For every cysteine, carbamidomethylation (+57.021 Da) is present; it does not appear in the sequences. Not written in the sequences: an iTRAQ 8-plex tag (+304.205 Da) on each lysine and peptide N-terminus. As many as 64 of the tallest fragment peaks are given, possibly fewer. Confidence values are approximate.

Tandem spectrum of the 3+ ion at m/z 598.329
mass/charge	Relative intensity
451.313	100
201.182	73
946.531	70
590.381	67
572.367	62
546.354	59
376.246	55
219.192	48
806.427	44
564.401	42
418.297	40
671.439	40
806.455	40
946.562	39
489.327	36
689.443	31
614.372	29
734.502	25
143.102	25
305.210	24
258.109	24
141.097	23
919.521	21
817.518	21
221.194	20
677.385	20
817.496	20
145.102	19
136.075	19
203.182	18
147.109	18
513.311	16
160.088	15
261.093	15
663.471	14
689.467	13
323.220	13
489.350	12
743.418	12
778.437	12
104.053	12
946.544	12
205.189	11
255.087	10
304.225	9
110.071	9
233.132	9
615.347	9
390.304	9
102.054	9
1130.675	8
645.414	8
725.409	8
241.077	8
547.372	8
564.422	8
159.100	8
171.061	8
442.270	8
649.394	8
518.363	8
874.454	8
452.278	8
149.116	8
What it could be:
* LQMELMEYK - 99%
Chemical formula: C66[13C]14H133N17[15N]2O22S2
Matched intensity: 29%
Cleavages seen: 8 of 8
Measured neutral mass: 1791.965 Da
Residues the ladder does not order: none
Ions assigned:
451.313: y1
546.354: b2
806.427: b4
418.297: b1
614.372: y2
305.210: intact tag
919.521: b5
677.385: b3
136.075: imm Y
743.418: y3
778.437: a4
104.053: imm M
390.304: a1
102.054: imm E
725.409: y3-H2O
649.394: a3
518.363: a2
874.454: y4

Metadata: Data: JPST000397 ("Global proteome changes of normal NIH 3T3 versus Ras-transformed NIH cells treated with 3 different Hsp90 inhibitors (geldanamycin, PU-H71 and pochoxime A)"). The sample was obtained from Mus musculus. Recorded for this sample: material: cultured fibroblast cells; time: 24 h treatment; medium: DMEM with 10% fetal bovine serum; mixed in run: normal NIH-3T3 and Ras-transformed NIH-3T3 cells treated with vehicle (DMSO), geldanamycin, PU-H71 or pochoxime A. Digestion enzyme: trypsin. Acquisition instrument: TripleTOF 5600.